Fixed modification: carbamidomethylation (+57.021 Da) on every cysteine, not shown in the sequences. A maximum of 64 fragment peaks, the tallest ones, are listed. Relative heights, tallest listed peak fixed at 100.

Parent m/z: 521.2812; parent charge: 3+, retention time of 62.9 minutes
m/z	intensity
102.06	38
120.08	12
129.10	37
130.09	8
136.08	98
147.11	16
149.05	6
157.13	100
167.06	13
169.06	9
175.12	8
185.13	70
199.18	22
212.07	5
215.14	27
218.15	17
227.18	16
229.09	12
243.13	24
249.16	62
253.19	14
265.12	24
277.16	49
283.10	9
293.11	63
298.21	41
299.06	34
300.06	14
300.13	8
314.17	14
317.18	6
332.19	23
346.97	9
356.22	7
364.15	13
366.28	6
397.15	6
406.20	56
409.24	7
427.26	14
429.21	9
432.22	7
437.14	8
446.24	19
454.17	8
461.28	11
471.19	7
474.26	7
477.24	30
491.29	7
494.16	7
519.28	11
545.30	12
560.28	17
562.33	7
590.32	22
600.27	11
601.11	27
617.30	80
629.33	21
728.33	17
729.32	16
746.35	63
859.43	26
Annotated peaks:
y1 147.11
y2 218.15
y3 332.19
y4 446.24
y5 560.28
y6 617.30
y7 746.35
y8 859.43
b2 185.13
b3 298.21
b4 461.28
b5 590.32
y1-H2O 129.10
y1-NH3 130.09
y4-NH3 429.21
y6-NH3 600.27
y7-H2O 728.33
y7-NH3 729.32
a2 157.13
a5 562.33
int(LL-CO) 199.18
int(EI-CO) 215.14
int(LL) 227.18
int(NN) 229.09
int(EI) 243.13
int(LY-CO) 249.16
int(YE-CO) 265.12
int(LY) 277.16
int(YE) 293.11
int(NNA) 300.13
int(EIL) 356.22
int(LYE) 406.20
int(LLYE) 519.28
Imm-E 102.06
Imm-Y 136.08
ID: ALLYEILEGNNNAK (firm)
Mods: none
Molecular formula: C69H112N18O23
Calculated monoisotopic mass: 1560.8148 Da
Matched intensity: 77%
Bond coverage: 12 of 13
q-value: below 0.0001
Observed mass: 1560.822 Da

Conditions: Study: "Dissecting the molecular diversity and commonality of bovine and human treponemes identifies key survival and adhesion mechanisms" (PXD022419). The sample: material: cell pellet. enzyme=trypsin. Instrument of acquisition: Q Exactive.